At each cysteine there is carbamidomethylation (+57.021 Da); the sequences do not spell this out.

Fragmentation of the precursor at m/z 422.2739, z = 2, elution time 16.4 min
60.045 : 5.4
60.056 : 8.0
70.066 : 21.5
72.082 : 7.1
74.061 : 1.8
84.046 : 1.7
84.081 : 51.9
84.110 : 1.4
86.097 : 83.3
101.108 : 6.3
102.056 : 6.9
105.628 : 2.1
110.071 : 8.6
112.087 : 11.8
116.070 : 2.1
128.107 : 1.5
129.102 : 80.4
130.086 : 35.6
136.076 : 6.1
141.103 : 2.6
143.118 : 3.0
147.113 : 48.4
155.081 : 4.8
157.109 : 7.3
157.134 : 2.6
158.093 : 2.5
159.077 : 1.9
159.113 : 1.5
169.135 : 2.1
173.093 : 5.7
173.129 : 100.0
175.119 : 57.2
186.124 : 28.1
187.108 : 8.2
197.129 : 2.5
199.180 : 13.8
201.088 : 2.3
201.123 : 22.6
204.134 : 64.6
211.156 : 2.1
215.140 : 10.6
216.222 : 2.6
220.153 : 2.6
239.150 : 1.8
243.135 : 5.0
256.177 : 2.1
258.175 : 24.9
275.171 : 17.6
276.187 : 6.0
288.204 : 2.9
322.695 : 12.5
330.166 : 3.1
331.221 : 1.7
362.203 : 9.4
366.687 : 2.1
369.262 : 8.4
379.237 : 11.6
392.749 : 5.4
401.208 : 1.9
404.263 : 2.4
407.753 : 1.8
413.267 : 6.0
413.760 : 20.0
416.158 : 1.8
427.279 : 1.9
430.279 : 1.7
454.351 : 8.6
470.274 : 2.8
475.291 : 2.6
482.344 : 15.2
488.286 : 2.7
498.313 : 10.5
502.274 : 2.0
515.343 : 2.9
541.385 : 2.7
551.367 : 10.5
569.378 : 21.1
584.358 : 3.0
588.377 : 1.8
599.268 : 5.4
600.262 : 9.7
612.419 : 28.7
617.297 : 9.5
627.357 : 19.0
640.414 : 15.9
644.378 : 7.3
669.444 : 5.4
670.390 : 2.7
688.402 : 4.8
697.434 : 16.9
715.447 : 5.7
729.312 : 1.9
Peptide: RVLLSAGK - 0.99
Mods: none | Molecular formula: C37H70N12O10 | Theoretical neutral mass: 842.5338 Da | Backbone bonds with an ion: 6 of 7 | Species: Frankia alni
Peak labels:
Imm-S 60.045
Imm-V 72.082
Imm-K-NH3 84.081
Imm-L/I 86.097
Imm-K 101.108
Imm-R-NH3 112.087
y1-H2O 129.102
y1-NH3 130.086
y1 147.113
y4-NH3^2 173.093
y2-H2O 186.124
y2-NH3 187.108
y2 204.134
b2-NH3 239.150
b2 256.177
y3 275.171
b5-H2O^2 276.187
y4 362.203
b3 369.262
p-H2O^2 413.267
p-NH3^2 413.760
a4 454.351
y5 475.291
b4 482.344
a5 541.385
b5-H2O 551.367
b5 569.378
y6 588.377
a6 612.419
b6 640.414
a7 669.444
b7 697.434

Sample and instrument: The sample was taken from Frankia alni ACN14a. Sample details: strain: ACN14a. Protein cleavage by trypsin. Which instrument? Q Exactive.